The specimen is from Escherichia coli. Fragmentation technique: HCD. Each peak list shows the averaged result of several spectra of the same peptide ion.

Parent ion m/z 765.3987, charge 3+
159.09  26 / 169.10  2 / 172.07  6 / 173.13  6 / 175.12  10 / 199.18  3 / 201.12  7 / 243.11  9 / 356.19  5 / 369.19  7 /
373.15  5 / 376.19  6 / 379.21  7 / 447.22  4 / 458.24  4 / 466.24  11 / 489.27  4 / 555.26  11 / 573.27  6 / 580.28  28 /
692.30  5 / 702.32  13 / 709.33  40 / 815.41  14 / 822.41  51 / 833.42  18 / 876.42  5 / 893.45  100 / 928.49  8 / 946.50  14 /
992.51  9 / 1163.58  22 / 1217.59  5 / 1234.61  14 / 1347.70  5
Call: ISWADLFILAGN[Deamidated]VALENSGFR, 0.99
Molecular formula: C106H160N26O31
Monoisotopic mass: 2293.1743 Da
Matched intensity: 84%
Bond coverage: 13 of 20
Organism: Escherichia coli
Order taken from the database: I1-S2, W3-A4, L6-F7, L9-N12, G19-F20
Peak labels:
m/z 159.09: Imm-W
m/z 173.13: a2
m/z 175.12: y1
m/z 201.12: b2
m/z 369.19: b3-H2O
m/z 373.15: int WAD
m/z 376.19: int DLF
m/z 379.21: y3
m/z 447.22: y8(2+)
m/z 458.24: b4
m/z 466.24: y4
m/z 489.27: int DLFI
m/z 555.26: b5-H2O
m/z 573.27: b5
m/z 580.28: y5
m/z 692.30: y6-NH3
m/z 709.33: y6
m/z 815.41: b7-H2O
m/z 822.41: y7
m/z 833.42: b7
m/z 876.42: y8-NH3
m/z 893.45: y8
m/z 928.49: b8-H2O
m/z 946.50: b8
m/z 992.51: y9
m/z 1217.59: y12-H2O